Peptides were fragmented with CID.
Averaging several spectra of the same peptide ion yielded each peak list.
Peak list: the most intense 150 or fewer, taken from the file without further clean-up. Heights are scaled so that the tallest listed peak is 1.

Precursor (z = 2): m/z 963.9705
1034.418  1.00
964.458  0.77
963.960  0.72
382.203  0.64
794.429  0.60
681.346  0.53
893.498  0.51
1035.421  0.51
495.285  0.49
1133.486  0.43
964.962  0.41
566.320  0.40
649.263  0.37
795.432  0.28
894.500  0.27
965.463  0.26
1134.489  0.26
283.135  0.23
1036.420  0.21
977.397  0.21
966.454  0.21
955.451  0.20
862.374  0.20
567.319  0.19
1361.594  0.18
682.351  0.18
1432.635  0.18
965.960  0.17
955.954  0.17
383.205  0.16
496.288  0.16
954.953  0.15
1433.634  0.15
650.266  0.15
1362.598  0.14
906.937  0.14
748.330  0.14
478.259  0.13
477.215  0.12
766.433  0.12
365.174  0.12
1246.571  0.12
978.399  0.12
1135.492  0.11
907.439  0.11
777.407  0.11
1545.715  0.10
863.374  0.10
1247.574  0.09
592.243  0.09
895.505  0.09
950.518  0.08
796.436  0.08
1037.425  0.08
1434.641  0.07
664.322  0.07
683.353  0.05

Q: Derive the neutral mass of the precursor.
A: The neutral mass is 1925.926 Da, from (m/z − 1.00728) × 2.

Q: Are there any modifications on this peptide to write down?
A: Yes. Reportable: carbamidomethylation on C16.

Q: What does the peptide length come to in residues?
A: 19 residues.

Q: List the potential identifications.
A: NPAVIADLVGDNVGDC[+57.0215]AAR 99%

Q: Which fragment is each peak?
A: 283.135 -> b3; 365.174 -> b4-NH3; 382.203 -> b4; 383.205 -> b4 isotope; 477.215 -> y4; 478.259 -> b5-NH3; 495.285 -> b5; 496.288 -> b5 isotope; 566.320 -> b6; 567.319 -> b6 isotope; 592.243 -> y5; 649.263 -> y6; 650.266 -> y6 isotope; 664.322 -> b7-NH3; 681.346 -> b7; 682.351 -> b7 isotope; 683.353 -> b7 2nd isotope; 748.330 -> y7; 766.433 -> a8; 777.407 -> b8-NH3; 794.429 -> b8; 795.432 -> b8 isotope; 796.436 -> b8 2nd isotope; 862.374 -> y8; 863.374 -> y8 isotope; 893.498 -> b9; 894.500 -> b9 isotope; 895.505 -> b9 2nd isotope; 906.937 -> y18++; 907.439 -> y18++ isotope; 950.518 -> b10; 954.953 -> precursor-H2O++; 955.451 -> precursor-NH3++; 955.954 -> precursor-NH3++ isotope; 963.960 -> precursor++; 964.458 -> precursor++ isotope; 964.962 -> precursor++ 2nd isotope; 965.463 -> precursor++ 3rd isotope; 977.397 -> y9; 978.399 -> y9 isotope; 1034.418 -> y10; 1035.421 -> y10 isotope; 1036.420 -> y10 2nd isotope; 1037.425 -> y10 3rd isotope; 1133.486 -> y11; 1134.489 -> y11 isotope; 1135.492 -> y11 2nd isotope; 1246.571 -> y12; 1247.574 -> y12 isotope; 1361.594 -> y13; 1362.598 -> y13 isotope; 1432.635 -> y14; 1433.634 -> y14 isotope; 1434.641 -> y14 2nd isotope; 1545.715 -> y15